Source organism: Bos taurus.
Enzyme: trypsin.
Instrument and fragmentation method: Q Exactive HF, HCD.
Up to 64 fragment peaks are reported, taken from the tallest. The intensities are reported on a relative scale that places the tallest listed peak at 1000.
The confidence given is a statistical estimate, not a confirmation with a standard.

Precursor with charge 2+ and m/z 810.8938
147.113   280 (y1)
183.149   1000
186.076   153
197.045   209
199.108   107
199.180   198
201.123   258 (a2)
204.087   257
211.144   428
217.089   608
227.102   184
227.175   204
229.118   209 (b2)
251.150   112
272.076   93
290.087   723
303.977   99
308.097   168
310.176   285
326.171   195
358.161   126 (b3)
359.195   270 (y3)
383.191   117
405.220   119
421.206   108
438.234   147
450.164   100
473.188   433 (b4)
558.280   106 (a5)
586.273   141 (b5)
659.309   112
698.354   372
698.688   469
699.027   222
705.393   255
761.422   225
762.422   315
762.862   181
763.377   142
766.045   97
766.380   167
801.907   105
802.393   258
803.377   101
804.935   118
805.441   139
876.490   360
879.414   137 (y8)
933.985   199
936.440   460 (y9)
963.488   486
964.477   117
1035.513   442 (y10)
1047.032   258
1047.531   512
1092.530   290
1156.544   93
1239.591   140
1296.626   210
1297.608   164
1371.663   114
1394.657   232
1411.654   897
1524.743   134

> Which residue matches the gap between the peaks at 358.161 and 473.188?
The two peaks differ by 115.027; this matches aspartate (D), residue mass 115.027.

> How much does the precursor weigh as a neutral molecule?
1619.773 Da; that is (m/z − 1.00728) times 2.

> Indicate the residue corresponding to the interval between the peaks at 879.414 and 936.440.
Observed difference: 57.026. Matching residue: glycine (G). Residue mass: 57.021.

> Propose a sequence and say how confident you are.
{"DLEDIVGGGDYKPDK": "secure"}

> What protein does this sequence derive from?
CD99 antigen-like protein 2 (CD99L2, A1A4K1), residues 104 to 118.

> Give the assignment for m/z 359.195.
Assignment for m/z 359.195: y3, i.e. the last 3 residues (PDK), charge 1+.

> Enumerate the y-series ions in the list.
y1, y3, y8, y9 and y10.

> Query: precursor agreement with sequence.
The error is +3.2 ppm, given a calculated m/z of 810.8912.